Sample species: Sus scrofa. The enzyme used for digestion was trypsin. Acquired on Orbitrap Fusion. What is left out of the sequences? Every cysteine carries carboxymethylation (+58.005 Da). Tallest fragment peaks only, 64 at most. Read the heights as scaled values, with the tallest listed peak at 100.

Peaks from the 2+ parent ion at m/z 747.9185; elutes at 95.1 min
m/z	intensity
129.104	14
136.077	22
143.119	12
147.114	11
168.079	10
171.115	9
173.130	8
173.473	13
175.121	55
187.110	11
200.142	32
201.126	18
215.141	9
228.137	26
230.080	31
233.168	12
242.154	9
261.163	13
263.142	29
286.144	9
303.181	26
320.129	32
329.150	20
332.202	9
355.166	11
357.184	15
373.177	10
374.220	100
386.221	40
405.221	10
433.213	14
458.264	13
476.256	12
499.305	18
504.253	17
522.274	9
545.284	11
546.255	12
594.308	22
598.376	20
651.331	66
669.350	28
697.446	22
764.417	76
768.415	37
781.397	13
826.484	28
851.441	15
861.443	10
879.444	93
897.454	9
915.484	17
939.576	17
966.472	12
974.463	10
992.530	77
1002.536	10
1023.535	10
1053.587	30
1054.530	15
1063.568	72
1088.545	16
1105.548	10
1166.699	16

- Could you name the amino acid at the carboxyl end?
  R = arginine.

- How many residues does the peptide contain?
  Peptide length = 14 residues.

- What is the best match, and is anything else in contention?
  1. DNVLNLEVVLPGGR (confidence 0.99)

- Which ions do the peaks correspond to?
  175.12 y1 | 386.22 y4 | 499.31 y5 | 598.38 y6 | 697.45 y7 | 826.48 y8 | 939.58 y9 | 1166.70 y11 | 230.08 b2 | 329.15 b3 | 669.35 b6 | 781.40 b7-NH3 | 357.18 internal NLE